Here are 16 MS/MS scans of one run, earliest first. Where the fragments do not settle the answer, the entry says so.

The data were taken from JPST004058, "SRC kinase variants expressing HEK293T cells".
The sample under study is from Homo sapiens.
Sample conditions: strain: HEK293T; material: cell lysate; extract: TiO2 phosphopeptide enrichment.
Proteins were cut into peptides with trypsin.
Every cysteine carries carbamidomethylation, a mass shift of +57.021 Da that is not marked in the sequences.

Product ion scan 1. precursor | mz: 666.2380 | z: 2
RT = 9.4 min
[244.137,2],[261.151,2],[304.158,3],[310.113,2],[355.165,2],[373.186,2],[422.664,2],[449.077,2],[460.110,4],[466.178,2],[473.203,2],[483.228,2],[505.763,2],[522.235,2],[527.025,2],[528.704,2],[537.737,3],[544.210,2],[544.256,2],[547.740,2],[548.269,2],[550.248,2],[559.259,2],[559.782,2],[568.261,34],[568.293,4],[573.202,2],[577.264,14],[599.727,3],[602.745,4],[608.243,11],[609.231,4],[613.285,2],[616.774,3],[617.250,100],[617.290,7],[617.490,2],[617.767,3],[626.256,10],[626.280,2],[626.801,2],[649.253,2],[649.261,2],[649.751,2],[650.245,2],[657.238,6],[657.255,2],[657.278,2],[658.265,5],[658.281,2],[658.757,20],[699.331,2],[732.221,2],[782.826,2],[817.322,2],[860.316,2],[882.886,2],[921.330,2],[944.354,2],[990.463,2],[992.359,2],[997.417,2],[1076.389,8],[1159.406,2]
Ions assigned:
- b(2), 244.137
- y(2), 304.158
- int(SY(ph)E), 460.110
- prec-H3PO4++, 617.250
- prec-H2O++, 657.238
- y(7), 921.330
Rank 1: RSS(ph)TGSY(ph)EER
Estimated confidence: 0.45
Lower-ranked matches: RS(ph)STGSY(ph)EER - 0.15; RSS(ph)TGS(ph)YEER - 0.10; RSSTGS(ph)Y(ph)EER - 0.05
Neutral mass: 1330.461 Da

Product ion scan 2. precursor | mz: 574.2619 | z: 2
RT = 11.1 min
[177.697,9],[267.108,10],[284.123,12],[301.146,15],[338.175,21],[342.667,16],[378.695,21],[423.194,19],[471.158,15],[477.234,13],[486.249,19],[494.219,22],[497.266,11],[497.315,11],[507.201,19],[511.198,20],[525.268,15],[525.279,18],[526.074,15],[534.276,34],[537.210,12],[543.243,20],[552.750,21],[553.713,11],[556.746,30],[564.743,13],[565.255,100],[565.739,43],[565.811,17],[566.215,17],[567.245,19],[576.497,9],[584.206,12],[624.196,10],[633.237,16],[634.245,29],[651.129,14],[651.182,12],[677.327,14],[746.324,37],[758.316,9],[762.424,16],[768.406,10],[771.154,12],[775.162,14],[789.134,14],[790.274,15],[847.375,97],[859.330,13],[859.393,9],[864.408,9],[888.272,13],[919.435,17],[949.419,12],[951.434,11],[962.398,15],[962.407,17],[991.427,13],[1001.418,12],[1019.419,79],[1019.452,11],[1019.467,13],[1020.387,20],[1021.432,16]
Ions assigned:
- b(3)-NH3, 284.123
- b(3), 301.146
- b(5)-H2O, 497.266
- prec-H3PO4++, 525.268
- prec-H2O++, 565.255
- prec-NH3++, 565.739
- y(4), 633.237
- y(5), 746.324
- b(6), 758.316
- y(6), 847.375
- y(7), 962.398
- y(8)-H2O, 1001.418
- y(8), 1019.419
Rank 1: KGDTIY(ph)NTR
Estimated confidence: 0.99
Chemical formula: C45H75N14O19P
Precursor error: +1.9 ppm
Bond coverage: 6 of 8
Neutral mass: 1146.509 Da
Residues whose order the peaks leave open: N7-R9

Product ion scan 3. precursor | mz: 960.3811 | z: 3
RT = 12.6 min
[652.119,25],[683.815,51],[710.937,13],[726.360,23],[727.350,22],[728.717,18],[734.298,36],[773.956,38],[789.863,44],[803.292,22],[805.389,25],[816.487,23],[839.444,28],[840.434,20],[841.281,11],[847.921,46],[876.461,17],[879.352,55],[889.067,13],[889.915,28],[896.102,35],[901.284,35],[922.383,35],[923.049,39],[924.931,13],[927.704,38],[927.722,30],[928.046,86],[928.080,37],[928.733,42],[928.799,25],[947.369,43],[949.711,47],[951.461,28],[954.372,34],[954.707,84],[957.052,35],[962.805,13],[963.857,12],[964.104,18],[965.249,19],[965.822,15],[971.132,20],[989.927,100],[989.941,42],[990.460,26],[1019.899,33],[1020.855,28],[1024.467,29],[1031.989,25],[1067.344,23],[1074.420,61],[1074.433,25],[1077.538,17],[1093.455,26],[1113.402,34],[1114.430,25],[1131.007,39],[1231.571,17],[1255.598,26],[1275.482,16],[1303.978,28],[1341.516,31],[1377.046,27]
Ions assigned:
- y(6), 726.360
- y(14)-H3PO4++, 805.389
- y(7), 839.444
- b(8), 901.284
- prec-H3PO4+++, 927.722
- prec-NH3+++, 954.707
- y(17)++, 989.927
- b(18)++, 1020.855
- b(11)-H3PO4, 1074.420
Rank 1: KSDGACDS(ph)PSSDKENS(ph)SQIAQDHQK
Estimated confidence: 0.10
Lower-ranked matches: KSDGACDS(ph)PSSDKENSS(ph)QIAQDHQK - 0.10; KSDGACDS(ph)PSS(ph)DKENSSQIAQDHQK - 0.10; KS(ph)DGACDSPSSDKENS(ph)SQIAQDHQK - 0.05
Neutral mass: 2878.121 Da

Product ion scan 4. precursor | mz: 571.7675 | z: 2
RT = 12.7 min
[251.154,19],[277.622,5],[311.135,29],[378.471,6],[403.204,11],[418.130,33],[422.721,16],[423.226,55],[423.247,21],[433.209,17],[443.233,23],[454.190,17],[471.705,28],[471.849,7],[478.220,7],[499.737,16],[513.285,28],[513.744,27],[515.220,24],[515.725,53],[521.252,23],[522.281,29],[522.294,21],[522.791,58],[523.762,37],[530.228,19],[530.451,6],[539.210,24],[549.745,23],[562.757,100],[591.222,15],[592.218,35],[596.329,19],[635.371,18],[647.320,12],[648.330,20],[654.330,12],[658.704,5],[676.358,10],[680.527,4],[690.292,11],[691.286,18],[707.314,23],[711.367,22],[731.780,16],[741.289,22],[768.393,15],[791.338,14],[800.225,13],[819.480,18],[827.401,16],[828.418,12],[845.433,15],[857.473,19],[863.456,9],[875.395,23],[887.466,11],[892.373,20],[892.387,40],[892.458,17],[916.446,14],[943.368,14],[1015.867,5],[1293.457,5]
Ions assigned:
- b(2), 251.154
- y(8)++, 515.220
- prec-H2O++, 562.757
- y(4), 591.222
- y(5), 690.292
- y(6), 791.338
- y(7), 892.387
Rank 1: IHTTVNSY(ph)K
Estimated confidence: 0.99
Chemical formula: C47H76N13O18P
Precursor error: +3.1 ppm
Bond coverage: 5 of 8
Neutral mass: 1141.520 Da
Residues whose order the peaks leave open: N6-K9

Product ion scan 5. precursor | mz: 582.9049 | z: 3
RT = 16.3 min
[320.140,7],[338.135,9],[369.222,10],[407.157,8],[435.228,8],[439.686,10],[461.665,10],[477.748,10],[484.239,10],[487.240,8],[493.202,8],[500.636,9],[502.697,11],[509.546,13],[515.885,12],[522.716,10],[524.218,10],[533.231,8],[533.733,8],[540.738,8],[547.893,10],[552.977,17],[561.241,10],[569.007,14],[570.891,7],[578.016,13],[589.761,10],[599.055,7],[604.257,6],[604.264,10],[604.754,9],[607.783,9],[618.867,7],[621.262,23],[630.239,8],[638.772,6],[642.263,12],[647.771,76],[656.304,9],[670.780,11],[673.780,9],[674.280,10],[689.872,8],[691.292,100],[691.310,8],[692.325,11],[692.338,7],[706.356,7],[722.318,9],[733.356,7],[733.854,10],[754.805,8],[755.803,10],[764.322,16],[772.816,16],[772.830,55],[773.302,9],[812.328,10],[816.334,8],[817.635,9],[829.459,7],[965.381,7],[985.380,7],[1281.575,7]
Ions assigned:
- a(3), 338.135
- y(10)++, 604.257
- y(11)-H2O++, 638.772
- y(11)++, 647.771
- y(12)++, 691.292
- y(13)++, 772.816
- y(14)++, 816.334
- b(9), 985.380
Rank 1: DSYSSSRSDLY(ph)SSGR
Estimated confidence: 0.85
Chemical formula: C67H104N21O32P
Precursor error: +2.0 ppm
Bond coverage: 6 of 14
Neutral mass: 1745.693 Da
Residues whose order the peaks leave open: S6-D9, L10-R15

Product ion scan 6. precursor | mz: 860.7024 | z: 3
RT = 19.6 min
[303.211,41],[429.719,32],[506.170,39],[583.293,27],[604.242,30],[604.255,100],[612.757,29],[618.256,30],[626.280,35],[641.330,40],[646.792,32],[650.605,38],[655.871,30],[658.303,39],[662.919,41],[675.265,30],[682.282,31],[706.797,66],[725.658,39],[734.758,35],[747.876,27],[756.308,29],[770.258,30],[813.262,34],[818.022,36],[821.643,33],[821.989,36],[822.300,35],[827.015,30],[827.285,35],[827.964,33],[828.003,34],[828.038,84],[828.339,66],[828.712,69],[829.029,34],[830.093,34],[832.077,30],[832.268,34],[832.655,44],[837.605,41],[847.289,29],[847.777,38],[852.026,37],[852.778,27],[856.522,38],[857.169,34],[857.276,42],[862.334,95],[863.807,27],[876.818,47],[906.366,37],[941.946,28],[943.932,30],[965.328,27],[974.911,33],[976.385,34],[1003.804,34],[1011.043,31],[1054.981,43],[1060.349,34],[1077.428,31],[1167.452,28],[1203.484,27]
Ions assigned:
- y(2), 303.211
- y(7)++, 429.719
- b(5), 604.255
- y(12)-H3PO4++, 641.330
- y(11)++, 646.792
- b(14)-H3PO4++, 756.308
- prec-H3PO4+++, 828.038
- b(21)++, 1203.484
Rank 1: RSEACPCQPDSGS(ph)PLPAEEEKR
Estimated confidence: 0.70
Lower-ranked matches: RSEACPCQPDS(ph)GSPLPAEEEKR - 0.20
Neutral mass: 2579.085 Da

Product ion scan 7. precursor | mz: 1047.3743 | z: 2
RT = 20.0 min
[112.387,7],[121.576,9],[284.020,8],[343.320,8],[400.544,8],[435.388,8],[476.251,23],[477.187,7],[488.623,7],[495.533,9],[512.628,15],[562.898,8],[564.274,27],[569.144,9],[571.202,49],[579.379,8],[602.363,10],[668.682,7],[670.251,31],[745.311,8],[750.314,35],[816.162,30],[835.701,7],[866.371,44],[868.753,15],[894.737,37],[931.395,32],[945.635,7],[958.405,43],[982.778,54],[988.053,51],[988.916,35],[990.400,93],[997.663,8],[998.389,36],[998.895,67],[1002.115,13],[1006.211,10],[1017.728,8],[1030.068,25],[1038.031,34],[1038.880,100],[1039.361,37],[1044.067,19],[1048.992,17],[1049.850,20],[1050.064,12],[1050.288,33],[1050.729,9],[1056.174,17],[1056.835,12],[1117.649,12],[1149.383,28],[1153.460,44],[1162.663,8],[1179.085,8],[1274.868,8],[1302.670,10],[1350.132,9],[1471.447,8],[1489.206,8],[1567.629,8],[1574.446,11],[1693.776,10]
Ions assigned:
- y(4), 476.251
- b(6), 670.251
- y(7), 866.371
- prec-H3PO4++, 998.389
- prec-H3PO4++ 13C, 998.895
- prec-NH3++, 1038.880
Rank 1: KS(ph)SADTEFS(ph)DECTTAER
Estimated confidence: 0.20
Lower-ranked matches: KSSADT(ph)EFS(ph)DECTTAER - 0.20; KSS(ph)ADTEFS(ph)DECTTAER - 0.10
Neutral mass: 2092.734 Da

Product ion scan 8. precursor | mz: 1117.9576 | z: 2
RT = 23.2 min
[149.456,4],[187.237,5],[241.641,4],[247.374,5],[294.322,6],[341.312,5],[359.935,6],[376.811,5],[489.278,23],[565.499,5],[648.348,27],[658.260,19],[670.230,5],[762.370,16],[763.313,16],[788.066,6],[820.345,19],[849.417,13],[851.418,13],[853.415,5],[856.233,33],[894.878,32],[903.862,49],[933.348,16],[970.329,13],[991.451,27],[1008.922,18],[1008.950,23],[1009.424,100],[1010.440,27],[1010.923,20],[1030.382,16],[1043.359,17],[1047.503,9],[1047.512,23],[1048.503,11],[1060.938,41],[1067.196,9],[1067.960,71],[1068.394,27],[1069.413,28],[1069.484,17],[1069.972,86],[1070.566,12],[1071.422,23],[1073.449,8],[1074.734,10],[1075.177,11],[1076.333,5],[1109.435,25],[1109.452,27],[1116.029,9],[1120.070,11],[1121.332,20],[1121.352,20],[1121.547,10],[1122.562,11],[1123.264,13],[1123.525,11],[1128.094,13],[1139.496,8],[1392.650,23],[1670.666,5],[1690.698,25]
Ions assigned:
- y(4), 489.278
- b(7)-H2O, 658.260
- y(7), 762.370
- b(8), 763.313
- b(9), 820.345
- y(8), 849.417
- y(18)++, 894.878
- y(20)++, 1008.922
- y(10), 1047.503
- y(10) 13C, 1048.503
- prec-NH3++, 1109.435
Rank 1: MSPMGTASGSNS(ph)PTSDSASVQR
Estimated confidence: 0.45
Lower-ranked matches: MSPMGTAS(ph)GSNSPTSDSASVQR - 0.20; MSPMGT(ph)ASGSNSPTSDSASVQR - 0.15; MSPMGTASGS(ph)NSPTSDSASVQR - 0.05
Neutral mass: 2233.901 Da

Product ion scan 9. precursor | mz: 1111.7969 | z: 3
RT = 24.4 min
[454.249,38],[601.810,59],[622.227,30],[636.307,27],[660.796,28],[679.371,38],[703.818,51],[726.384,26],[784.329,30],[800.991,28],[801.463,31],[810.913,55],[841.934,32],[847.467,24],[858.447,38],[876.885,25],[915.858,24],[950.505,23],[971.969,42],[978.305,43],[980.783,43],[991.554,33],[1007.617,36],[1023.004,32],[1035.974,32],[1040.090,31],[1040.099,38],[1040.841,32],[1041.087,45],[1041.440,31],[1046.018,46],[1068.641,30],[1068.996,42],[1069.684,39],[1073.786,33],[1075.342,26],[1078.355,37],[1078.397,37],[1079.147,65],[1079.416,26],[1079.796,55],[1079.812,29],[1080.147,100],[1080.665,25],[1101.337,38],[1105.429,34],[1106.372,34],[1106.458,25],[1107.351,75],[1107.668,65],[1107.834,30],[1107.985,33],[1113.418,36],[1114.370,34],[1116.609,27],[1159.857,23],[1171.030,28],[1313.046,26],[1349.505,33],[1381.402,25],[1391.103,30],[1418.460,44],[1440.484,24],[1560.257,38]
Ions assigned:
- y(12)++, 679.371
- y(15)++, 858.447
- y(8), 950.505
- y(18)++, 1023.004
- prec-H3PO4+++, 1079.147
- b(20)++, 1114.370
- y(20)++, 1171.030
Rank 1: S(ph)QPPGEDSDT(ph)DVDDDSRPPGRPAEVHLER
Estimated confidence: 0.35
Lower-ranked matches: S(ph)QPPGEDS(ph)DTDVDDDSRPPGRPAEVHLER - 0.15; SQPPGEDS(ph)DT(ph)DVDDDSRPPGRPAEVHLER - 0.10
Neutral mass: 3332.369 Da

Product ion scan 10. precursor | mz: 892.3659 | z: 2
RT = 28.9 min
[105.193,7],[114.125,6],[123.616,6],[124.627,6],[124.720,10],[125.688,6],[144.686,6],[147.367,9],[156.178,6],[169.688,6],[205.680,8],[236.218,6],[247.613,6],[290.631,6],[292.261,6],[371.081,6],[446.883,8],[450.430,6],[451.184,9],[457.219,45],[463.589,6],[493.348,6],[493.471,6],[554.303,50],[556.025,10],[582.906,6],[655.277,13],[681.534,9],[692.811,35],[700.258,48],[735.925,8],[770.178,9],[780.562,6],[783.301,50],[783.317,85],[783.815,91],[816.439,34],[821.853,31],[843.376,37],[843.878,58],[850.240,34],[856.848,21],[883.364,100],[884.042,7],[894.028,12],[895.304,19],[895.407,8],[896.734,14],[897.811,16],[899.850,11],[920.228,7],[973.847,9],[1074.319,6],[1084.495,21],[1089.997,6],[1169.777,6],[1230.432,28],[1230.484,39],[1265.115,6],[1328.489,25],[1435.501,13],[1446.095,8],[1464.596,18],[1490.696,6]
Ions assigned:
- b(4), 457.219
- y(4), 554.303
- b(5), 700.258
- y(11)++, 783.317
- y(11)++ 13C, 783.815
- prec-H3PO4++, 843.376
- prec-H3PO4++ 13C, 843.878
- y(12)++, 856.848
- prec-H2O++, 883.364
- y(8), 1084.495
- b(9), 1230.432
- y(10), 1464.596
Rank 1: AFTHY(ph)STY(ph)VLHER
Estimated confidence: 0.65
Lower-ranked matches: AFTHY(ph)S(ph)TYVLHER - 0.25; AFTHY(ph)ST(ph)YVLHER - 0.05
Neutral mass: 1782.717 Da

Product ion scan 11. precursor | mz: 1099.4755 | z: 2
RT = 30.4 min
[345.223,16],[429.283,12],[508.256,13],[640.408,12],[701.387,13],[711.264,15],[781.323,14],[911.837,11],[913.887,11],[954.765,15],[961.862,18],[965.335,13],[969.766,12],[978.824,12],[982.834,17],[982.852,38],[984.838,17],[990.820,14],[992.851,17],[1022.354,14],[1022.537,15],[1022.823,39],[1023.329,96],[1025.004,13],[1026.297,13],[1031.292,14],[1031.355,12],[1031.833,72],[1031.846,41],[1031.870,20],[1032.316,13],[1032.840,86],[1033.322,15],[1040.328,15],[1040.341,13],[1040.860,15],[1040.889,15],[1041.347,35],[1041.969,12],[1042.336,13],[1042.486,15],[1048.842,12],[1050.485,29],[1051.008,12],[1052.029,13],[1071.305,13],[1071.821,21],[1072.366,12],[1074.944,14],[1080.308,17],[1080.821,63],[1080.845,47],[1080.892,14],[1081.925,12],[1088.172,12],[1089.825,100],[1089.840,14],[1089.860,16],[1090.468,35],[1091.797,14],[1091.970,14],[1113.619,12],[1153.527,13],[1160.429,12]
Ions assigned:
- y(3), 345.223
- y(7), 701.387
- b(7), 711.264
- y(17)++, 913.887
- prec-H3PO4++, 1050.485
- prec-H2O++, 1090.468
Rank 1: GVSQTGT(ph)PVCEEDGDAGLGIR
Estimated confidence: 0.40
Lower-ranked matches: GVSQT(ph)GTPVCEEDGDAGLGIR - 0.15
Neutral mass: 2196.936 Da

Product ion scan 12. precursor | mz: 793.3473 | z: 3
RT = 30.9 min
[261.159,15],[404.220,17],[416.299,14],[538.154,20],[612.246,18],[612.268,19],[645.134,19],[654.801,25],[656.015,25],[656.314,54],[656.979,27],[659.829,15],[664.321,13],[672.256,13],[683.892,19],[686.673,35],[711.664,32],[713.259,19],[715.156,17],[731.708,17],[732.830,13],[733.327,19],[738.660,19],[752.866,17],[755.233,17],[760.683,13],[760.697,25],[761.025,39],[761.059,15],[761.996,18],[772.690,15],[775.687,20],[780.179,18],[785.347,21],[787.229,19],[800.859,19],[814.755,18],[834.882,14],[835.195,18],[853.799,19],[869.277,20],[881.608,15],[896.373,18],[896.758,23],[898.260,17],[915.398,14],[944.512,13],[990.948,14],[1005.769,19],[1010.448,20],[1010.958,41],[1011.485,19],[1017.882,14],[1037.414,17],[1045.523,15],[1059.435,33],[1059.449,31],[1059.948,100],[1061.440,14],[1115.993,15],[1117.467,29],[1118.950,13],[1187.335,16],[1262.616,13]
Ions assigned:
- b(2), 261.159
- y(3), 404.220
- b(11)++, 612.246
- y(5), 672.256
- b(13)++, 732.830
- b(13)++ 13C, 733.327
- prec-H3PO4+++, 760.683
- y(6), 785.347
- y(13)++, 800.859
- y(7)-H2O, 896.373
- y(18)-H3PO4++, 1010.448
- y(18)-H3PO4++ 13C, 1010.958
- y(18)++, 1059.435
- y(19)++, 1115.993
Rank 1: FLGSDEEDKDSLQELS(ph)TEQK
Estimated confidence: 0.65
Lower-ranked matches: FLGSDEEDKDSLQELST(ph)EQK - 0.25
Neutral mass: 2377.020 Da

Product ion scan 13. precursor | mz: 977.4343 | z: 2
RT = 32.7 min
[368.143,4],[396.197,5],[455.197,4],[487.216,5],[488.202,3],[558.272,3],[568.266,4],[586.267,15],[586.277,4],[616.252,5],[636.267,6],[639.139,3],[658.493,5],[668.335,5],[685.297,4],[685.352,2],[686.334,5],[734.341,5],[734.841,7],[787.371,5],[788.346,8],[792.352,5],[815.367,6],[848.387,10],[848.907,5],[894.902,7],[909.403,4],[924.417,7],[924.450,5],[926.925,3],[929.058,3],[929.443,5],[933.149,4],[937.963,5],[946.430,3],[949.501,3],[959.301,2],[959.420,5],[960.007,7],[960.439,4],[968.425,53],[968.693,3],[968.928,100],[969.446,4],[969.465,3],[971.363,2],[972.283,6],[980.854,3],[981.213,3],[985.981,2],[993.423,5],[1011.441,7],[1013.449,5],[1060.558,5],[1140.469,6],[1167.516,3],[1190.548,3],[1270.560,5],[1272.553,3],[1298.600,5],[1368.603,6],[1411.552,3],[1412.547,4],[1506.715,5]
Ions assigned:
- b(5)-H2O, 568.266
- b(5), 586.267
- b(6), 685.352
- y(11)++, 734.341
- y(11)++ 13C, 734.841
- y(13)++, 848.387
- y(6), 924.417
- prec-H2O++, 968.425
- prec-NH3++, 968.928
- y(7)-H2O, 993.423
- y(7), 1011.441
- y(8), 1140.469
- b(10), 1167.516
- y(10), 1368.603
Rank 1: EELDVVEESHY(ph)IQQR
Estimated confidence: 0.99
Chemical formula: C80H125N22O33P
Precursor error: +1.2 ppm
Bond coverage: 8 of 14
Neutral mass: 1952.854 Da
Residues whose order the peaks leave open: L3-D4, Y11-R15

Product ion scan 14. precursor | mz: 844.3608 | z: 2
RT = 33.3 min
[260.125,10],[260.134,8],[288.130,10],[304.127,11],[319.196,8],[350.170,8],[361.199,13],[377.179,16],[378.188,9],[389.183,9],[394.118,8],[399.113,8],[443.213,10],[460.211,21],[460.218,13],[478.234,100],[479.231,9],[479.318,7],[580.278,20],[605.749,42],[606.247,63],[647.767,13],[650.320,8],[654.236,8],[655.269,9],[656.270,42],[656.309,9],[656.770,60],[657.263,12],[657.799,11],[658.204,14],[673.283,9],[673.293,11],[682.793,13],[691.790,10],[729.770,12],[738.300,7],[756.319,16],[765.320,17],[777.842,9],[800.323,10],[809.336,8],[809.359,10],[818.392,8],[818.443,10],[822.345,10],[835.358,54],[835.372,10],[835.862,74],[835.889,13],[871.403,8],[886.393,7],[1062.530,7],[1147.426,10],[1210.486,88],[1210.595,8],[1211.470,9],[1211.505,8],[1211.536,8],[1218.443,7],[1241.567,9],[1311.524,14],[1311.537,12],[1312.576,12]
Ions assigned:
- b(3)-H2O, 288.130
- y(3), 319.196
- b(4), 377.179
- b(5)-H2O, 460.218
- b(5), 478.234
- y(10)++, 605.749
- y(10)++ 13C, 606.247
- y(11)-NH3++, 647.767
- y(6), 650.320
- y(11)++, 656.270
- y(11)++ 13C, 656.770
- y(12)-H2O++, 682.793
- y(12)++, 691.790
- y(13)-H2O++, 756.319
- y(13)++, 765.320
- y(14)-NH3++, 800.323
- prec-H2O++, 835.358
- prec-H2O++ 13C, 835.862
- y(10), 1210.486
- y(11), 1311.537
Rank 1: ASFATPY(ph)GYAMETAK
Estimated confidence: 0.75
Lower-ranked matches: ASFATPYGY(ph)AMETAK - 0.15
Neutral mass: 1686.707 Da

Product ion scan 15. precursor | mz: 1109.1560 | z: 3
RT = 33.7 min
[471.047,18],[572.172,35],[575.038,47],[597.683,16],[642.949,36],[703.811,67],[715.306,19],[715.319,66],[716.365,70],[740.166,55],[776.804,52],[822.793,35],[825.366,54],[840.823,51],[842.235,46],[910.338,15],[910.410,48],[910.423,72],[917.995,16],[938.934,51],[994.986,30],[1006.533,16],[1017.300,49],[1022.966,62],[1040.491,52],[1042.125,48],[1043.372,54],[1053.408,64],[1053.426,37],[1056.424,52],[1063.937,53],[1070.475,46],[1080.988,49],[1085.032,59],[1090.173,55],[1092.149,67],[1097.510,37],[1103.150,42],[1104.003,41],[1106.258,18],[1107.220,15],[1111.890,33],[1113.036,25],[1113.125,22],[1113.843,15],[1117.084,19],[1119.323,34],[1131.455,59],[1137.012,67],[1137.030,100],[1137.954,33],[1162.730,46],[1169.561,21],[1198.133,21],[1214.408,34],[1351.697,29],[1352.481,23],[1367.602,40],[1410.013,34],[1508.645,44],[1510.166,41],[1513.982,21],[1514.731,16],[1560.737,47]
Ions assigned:
- b(12)++, 703.811
- b(5), 715.306
- b(14)++, 825.366
- b(16)++, 910.423
- b(17)++, 938.934
- b(19)++, 1022.966
- y(10), 1053.408
- prec-H2O+++, 1103.150
- b(21)++, 1137.030
Rank 1: KY(ph)TELPHGAISEDQAVGPADIPCDSTGQTST
Estimated confidence: 0.60
Neutral mass: 3324.446 Da

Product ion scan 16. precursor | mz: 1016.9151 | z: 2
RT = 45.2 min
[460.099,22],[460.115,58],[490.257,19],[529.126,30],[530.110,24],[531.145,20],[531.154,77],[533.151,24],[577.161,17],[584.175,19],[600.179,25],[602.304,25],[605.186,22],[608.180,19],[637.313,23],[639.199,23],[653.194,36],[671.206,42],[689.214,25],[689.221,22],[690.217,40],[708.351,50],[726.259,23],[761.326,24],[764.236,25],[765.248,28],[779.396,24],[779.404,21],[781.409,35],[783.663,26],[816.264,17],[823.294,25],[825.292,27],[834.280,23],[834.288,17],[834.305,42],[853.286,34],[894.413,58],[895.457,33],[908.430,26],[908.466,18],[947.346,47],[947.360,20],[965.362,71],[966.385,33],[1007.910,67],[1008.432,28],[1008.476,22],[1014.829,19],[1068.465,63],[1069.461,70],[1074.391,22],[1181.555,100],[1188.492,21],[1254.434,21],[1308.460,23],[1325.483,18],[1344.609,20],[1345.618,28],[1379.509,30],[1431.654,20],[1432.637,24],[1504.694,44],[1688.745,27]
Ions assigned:
- b(3), 460.115
- y(4), 490.257
- b(4), 531.145
- b(5)-H2O, 584.175
- y(5), 637.313
- b(6)-H2O, 671.206
- b(6), 689.221
- y(6), 708.351
- y(7), 779.396
- b(7)-H2O, 834.280
- y(8), 908.430
- b(8)-H2O, 947.360
- b(8), 965.362
- y(16)++, 966.385
- prec-H2O++, 1007.910
- y(9), 1068.465
- y(9) 13C, 1069.461
- y(10), 1181.555
- b(10), 1254.434
- b(11), 1325.483
- y(11), 1344.609
- y(11) 13C, 1345.618
- y(12), 1431.654
- y(15), 1688.745
Rank 1: TY(ph)DAASYICEAAFDEVK
Estimated confidence: 0.99
Chemical formula: C86H126N19O34PS
Precursor error: -0.8 ppm
Bond coverage: 13 of 16
Neutral mass: 2031.816 Da
Residues whose order the peaks leave open: D14-K17